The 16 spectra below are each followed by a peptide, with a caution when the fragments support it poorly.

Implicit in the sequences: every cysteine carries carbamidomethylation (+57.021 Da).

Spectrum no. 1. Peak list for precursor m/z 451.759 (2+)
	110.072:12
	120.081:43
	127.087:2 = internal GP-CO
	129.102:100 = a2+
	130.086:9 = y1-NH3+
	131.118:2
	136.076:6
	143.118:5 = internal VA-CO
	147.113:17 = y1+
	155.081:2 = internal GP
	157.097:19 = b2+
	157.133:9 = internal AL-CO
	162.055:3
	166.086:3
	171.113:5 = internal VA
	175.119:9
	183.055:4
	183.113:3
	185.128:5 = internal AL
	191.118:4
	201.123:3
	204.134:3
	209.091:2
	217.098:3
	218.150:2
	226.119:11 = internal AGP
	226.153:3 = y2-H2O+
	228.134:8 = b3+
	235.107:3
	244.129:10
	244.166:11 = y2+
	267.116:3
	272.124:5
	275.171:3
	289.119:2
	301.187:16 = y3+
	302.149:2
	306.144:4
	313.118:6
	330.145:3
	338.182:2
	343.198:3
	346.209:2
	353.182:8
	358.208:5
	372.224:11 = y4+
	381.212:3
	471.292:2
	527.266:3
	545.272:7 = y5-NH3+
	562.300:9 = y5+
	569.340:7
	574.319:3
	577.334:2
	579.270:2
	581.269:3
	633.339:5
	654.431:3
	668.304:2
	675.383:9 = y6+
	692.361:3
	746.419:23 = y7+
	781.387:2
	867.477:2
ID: GVALW(kyn)AGPK - 0.90

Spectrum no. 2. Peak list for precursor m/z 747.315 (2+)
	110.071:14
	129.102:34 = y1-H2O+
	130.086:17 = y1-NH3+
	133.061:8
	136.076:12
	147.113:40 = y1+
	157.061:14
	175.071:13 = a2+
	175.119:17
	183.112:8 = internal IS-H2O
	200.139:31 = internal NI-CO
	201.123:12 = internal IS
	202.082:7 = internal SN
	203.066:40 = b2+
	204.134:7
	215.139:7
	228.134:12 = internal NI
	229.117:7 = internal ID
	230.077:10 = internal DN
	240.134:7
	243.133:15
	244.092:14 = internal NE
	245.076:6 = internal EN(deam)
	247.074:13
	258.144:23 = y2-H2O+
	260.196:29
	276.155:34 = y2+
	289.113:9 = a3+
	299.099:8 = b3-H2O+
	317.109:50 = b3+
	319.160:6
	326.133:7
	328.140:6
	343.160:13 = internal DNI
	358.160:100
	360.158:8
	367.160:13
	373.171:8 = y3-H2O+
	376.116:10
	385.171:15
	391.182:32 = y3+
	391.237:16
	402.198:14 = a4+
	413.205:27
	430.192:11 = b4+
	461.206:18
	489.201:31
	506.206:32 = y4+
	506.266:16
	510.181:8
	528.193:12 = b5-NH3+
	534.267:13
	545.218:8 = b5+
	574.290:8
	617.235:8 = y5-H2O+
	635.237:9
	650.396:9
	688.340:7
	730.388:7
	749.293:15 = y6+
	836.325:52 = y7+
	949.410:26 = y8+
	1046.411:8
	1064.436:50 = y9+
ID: SDNIDISNEN(deam)DEK - 0.98

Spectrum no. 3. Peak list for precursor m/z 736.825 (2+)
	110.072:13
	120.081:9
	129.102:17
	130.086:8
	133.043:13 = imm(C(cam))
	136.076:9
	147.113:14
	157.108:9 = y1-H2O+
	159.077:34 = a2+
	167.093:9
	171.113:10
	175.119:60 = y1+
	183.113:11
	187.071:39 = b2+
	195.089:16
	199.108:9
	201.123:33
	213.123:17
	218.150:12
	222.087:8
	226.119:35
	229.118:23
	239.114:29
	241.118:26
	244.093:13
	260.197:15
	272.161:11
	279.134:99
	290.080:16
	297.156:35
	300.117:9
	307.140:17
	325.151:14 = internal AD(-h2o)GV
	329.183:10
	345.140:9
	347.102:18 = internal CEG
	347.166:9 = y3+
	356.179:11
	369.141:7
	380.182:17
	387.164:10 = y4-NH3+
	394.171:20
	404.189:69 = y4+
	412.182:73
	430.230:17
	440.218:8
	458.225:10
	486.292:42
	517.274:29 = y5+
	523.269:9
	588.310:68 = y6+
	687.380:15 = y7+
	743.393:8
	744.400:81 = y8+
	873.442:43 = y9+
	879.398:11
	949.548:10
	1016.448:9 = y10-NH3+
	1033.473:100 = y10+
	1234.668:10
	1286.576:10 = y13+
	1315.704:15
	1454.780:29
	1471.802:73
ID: DAD(-h2o)GVCEGVAIGGDR - 0.85; or something else - 0.15

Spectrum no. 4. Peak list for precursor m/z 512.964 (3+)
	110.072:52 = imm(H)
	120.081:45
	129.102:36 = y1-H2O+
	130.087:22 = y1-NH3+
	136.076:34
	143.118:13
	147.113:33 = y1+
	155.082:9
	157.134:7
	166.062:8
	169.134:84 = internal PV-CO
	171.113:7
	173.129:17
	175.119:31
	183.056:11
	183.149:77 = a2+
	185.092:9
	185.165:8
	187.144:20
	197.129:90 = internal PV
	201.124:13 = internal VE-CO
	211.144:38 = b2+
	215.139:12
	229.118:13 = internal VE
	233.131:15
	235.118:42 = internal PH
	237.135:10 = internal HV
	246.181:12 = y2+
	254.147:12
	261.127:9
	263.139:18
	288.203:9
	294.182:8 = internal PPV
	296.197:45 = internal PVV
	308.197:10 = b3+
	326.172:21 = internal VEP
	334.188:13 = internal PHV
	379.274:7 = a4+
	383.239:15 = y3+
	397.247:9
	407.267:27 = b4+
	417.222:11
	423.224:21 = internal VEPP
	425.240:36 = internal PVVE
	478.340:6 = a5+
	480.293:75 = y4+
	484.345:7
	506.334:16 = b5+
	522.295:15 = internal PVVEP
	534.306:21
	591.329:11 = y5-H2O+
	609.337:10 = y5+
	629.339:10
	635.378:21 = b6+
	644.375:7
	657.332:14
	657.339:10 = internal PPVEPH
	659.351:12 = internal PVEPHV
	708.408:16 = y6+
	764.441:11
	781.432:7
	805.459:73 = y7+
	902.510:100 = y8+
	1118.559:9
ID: PLPVVEPPVEPHVK - 0.99

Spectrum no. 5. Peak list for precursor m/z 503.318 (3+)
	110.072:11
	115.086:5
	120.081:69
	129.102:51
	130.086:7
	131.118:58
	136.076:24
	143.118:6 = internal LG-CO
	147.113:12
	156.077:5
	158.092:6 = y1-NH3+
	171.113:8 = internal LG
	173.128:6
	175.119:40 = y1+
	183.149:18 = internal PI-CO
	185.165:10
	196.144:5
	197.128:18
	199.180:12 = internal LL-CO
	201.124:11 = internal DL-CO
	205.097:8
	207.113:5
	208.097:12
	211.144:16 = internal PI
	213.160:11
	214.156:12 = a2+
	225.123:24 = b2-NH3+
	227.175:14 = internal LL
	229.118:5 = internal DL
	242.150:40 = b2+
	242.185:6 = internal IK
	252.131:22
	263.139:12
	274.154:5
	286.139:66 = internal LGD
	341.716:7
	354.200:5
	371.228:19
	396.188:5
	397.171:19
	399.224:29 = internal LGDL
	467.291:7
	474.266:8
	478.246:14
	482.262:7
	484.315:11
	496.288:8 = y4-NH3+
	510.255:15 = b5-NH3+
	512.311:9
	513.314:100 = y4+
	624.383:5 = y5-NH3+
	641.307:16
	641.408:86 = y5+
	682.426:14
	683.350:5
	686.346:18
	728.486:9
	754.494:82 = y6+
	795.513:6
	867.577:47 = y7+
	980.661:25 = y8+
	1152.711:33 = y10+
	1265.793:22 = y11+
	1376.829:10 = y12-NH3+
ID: LQLGDLLIKPIQR selected as M+1 - 0.99

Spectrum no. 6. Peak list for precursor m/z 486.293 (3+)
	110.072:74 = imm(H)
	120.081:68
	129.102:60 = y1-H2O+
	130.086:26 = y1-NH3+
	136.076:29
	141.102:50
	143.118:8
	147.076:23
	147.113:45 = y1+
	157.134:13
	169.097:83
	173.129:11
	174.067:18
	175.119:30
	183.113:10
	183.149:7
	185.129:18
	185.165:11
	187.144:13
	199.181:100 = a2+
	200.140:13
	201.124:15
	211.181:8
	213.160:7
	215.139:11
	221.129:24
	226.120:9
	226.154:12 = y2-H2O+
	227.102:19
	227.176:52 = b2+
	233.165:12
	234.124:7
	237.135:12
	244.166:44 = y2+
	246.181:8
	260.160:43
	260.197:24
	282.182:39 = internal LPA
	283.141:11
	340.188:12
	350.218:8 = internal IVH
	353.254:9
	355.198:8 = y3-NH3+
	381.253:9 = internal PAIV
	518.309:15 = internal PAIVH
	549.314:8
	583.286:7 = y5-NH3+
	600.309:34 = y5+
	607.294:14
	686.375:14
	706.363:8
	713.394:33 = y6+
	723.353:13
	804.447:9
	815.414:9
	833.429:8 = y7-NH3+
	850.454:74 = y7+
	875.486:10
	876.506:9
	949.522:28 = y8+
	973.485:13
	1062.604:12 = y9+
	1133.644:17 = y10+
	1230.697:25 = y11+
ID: ILPAIVHINNQPK - 0.99

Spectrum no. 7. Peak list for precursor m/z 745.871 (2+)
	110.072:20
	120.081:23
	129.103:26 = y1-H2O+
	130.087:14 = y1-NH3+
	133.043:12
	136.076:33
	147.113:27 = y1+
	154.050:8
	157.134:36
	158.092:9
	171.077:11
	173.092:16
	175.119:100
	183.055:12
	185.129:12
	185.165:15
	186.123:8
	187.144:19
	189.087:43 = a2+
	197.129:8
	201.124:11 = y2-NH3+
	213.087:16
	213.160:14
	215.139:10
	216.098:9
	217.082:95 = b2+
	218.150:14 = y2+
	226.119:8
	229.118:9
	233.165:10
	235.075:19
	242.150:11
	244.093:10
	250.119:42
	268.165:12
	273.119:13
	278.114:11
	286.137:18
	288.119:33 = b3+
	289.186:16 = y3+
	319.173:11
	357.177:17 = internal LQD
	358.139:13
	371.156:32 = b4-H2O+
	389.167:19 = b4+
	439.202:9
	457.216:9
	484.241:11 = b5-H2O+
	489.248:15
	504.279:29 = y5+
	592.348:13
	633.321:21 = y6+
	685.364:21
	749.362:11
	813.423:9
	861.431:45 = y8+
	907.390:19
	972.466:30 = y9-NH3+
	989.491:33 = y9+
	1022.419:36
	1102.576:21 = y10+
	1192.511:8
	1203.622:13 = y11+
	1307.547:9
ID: SEATLQDLESQAAK - 0.99

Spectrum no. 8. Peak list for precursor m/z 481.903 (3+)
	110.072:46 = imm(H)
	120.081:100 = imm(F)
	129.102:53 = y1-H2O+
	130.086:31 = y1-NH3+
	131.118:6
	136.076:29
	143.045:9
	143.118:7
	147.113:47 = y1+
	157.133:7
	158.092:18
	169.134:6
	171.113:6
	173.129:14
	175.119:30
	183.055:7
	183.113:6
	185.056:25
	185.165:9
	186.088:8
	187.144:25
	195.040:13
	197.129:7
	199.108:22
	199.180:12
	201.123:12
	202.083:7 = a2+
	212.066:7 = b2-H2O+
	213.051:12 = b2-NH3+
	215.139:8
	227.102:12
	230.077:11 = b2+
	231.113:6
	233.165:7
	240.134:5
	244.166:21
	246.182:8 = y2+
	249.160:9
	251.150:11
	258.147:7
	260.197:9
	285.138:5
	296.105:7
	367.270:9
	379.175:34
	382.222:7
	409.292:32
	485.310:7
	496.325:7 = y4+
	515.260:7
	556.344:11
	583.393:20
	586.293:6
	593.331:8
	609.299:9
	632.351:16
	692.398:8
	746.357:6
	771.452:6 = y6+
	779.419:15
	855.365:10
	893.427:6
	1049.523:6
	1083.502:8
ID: DNPESEFQHLVK selected as M+1 - 0.90

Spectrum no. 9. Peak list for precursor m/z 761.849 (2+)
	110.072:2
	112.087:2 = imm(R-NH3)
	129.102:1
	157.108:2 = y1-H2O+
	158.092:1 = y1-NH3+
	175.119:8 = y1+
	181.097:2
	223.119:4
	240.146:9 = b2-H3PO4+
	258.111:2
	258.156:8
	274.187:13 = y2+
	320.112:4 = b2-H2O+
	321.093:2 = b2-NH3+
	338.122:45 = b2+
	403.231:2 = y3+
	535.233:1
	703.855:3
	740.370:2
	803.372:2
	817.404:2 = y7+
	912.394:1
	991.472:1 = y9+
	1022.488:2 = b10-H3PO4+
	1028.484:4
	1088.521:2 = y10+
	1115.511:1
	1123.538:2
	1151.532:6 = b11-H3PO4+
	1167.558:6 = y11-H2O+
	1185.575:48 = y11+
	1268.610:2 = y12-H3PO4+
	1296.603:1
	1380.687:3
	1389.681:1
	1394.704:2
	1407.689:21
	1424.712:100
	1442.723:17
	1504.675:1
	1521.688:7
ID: RT(ph)PPSSPSTEEVR - 0.99

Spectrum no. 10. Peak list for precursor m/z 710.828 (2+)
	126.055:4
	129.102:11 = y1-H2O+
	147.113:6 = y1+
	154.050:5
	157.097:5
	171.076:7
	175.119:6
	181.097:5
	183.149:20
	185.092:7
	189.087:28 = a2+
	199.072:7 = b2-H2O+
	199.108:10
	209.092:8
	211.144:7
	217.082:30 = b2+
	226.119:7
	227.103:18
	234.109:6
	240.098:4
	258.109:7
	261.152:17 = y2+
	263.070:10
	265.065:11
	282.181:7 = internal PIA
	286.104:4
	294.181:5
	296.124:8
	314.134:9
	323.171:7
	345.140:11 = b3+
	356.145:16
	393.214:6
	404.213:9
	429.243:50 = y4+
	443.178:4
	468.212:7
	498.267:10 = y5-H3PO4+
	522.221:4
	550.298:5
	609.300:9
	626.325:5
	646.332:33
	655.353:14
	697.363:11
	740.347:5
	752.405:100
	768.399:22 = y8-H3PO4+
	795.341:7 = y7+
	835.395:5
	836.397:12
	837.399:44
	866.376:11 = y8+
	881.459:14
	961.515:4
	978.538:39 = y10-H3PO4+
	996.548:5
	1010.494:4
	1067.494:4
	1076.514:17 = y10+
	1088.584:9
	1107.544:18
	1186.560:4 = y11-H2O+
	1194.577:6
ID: SEQPIAAQS(ph)PANK - 0.90

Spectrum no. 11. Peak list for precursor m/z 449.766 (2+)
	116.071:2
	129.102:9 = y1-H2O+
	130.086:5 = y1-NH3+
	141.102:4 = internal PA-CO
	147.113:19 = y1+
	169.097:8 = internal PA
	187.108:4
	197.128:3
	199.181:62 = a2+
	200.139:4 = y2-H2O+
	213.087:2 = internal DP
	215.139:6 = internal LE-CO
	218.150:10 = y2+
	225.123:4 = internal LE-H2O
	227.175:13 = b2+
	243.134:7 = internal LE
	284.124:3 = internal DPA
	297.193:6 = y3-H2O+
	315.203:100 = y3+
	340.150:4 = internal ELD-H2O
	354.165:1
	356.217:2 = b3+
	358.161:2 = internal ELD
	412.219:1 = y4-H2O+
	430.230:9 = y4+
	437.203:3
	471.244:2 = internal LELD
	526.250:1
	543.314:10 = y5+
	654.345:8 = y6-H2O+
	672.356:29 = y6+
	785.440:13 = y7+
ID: LLELDPAK - 0.99

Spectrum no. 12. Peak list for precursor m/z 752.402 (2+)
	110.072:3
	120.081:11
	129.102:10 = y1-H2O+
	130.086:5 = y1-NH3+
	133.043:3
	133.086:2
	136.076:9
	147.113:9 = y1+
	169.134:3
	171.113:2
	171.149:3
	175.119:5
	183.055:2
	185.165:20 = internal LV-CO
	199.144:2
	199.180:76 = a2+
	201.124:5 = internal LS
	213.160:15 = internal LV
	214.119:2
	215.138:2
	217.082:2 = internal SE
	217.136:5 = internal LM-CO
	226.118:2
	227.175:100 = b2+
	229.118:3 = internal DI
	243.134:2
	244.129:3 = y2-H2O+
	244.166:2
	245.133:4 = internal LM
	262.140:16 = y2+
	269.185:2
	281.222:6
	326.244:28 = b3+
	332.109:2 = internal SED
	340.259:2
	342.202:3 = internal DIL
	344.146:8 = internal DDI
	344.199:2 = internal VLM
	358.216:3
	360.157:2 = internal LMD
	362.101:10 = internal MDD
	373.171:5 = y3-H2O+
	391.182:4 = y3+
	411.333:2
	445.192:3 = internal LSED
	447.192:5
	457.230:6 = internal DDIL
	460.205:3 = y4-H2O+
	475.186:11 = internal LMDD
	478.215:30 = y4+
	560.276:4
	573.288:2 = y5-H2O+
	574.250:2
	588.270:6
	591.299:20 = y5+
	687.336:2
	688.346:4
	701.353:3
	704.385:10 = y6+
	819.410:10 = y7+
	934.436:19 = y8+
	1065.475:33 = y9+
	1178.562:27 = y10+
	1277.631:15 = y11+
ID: LLVLMDDILSEDK - 0.99

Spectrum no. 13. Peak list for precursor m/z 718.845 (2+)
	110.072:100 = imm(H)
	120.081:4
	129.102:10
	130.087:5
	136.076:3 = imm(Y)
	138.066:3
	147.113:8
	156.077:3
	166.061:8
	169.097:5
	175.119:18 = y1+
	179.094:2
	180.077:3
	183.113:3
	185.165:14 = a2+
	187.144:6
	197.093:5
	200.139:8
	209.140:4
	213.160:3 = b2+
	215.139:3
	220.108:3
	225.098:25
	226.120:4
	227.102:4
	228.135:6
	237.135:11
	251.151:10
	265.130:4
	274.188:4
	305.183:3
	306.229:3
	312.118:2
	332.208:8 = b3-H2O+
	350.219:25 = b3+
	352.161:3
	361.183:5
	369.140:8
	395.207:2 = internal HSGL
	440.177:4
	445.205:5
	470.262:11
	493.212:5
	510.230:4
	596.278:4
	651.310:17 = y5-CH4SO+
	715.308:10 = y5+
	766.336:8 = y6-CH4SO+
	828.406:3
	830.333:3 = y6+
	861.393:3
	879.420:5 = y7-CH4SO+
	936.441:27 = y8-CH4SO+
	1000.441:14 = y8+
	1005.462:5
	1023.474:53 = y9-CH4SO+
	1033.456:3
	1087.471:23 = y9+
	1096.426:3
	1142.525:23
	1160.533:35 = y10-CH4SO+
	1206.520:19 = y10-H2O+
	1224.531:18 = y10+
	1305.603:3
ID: IVHSGLDYTM(ox)ER - 0.99

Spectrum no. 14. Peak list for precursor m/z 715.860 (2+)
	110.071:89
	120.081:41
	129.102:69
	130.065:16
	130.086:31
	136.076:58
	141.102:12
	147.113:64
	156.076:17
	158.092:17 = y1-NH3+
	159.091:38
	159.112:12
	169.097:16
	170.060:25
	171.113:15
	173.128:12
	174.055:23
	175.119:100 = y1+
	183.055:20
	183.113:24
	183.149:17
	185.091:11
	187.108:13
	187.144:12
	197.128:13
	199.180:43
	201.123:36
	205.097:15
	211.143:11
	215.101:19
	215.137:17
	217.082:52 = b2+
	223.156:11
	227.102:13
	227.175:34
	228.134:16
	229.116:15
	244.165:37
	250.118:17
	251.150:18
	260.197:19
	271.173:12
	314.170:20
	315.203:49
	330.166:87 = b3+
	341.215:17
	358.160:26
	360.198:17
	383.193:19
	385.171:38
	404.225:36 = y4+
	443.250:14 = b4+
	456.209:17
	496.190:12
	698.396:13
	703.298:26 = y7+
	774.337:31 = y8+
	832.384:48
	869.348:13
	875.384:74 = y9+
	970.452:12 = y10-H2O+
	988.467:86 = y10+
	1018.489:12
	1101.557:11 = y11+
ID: TDLILTASD(-h2o)DGTAR - 0.40; or TDLILTASDD(-h2o)GTAR - 0.40; or TDLILTAS(-h2o)DDGTAR - 0.05
The site of the modification is ambiguous.

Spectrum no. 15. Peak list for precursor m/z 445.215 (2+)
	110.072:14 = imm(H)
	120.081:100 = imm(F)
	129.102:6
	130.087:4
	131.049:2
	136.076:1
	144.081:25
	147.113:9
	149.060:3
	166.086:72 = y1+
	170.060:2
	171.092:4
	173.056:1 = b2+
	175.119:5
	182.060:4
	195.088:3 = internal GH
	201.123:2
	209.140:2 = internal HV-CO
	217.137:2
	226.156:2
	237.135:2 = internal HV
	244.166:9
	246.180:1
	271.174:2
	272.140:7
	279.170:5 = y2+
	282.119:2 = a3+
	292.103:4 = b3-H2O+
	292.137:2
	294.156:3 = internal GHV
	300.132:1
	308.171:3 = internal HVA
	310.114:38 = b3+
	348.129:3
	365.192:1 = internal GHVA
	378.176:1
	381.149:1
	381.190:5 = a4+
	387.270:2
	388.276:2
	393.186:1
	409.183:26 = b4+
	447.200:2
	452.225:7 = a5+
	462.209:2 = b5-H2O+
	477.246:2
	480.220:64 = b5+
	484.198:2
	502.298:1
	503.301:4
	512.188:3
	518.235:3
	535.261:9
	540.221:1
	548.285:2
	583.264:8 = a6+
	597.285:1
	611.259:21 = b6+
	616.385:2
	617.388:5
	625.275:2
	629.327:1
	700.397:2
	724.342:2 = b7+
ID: DGHVAMLF - 0.99

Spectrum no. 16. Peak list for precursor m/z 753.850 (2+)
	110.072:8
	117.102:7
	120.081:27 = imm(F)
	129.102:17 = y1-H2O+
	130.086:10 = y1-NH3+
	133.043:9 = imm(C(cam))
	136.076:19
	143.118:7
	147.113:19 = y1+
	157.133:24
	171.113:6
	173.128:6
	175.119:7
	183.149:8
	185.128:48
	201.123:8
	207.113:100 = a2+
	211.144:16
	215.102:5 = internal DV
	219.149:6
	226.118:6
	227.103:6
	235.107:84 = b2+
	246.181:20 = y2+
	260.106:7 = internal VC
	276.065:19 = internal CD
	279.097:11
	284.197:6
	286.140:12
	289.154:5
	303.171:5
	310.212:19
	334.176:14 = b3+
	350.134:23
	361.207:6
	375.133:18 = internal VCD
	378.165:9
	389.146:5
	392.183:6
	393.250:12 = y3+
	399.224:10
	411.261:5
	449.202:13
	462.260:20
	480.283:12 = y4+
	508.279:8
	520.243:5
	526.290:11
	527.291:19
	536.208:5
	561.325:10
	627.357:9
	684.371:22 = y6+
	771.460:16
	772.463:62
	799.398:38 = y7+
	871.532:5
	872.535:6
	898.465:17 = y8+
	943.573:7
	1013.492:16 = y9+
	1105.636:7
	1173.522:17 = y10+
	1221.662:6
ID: SFVCDVN(deam)GFSFVK - 0.99

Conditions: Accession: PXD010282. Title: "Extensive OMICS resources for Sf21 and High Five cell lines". Species in the dataset: Spodoptera frugiperda and Trichoplusia ni. Proteins were cut into peptides with trypsin. Fragments with a clear isotope pattern were recalculated as singly charged ions.